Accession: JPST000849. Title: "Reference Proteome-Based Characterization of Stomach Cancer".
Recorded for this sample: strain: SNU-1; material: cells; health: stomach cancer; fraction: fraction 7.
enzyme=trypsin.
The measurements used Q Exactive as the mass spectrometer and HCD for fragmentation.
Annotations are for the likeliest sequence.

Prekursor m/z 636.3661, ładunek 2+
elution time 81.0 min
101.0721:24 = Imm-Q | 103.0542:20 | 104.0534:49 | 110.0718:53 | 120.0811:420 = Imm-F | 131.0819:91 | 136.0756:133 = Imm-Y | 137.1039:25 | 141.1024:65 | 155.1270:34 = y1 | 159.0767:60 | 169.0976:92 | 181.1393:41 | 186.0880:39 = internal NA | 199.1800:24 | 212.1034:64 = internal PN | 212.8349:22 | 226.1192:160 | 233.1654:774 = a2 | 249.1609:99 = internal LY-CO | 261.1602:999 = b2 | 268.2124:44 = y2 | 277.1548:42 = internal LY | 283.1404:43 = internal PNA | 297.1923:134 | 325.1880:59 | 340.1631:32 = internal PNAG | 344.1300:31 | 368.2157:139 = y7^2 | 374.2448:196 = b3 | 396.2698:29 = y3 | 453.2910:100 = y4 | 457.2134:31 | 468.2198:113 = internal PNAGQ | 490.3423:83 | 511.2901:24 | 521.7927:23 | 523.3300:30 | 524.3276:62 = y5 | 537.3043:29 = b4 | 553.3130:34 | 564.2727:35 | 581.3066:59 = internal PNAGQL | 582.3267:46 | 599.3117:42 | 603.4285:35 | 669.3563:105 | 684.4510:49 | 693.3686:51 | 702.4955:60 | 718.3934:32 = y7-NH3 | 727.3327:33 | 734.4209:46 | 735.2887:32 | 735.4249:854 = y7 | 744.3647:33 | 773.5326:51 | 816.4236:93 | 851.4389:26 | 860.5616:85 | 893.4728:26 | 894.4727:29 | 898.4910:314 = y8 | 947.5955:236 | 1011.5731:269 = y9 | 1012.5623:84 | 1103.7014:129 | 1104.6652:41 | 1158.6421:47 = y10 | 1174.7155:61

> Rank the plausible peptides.
IFLYPNAGQLK[+8.0142]
Confidence in the match: 99%

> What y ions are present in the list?
y1, y2, y3, y4, y5, y7, y8, y9 and y10.

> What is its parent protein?
Mitochondrial intermediate peptidase (MIPEP, Q99797), residues 270 to 280.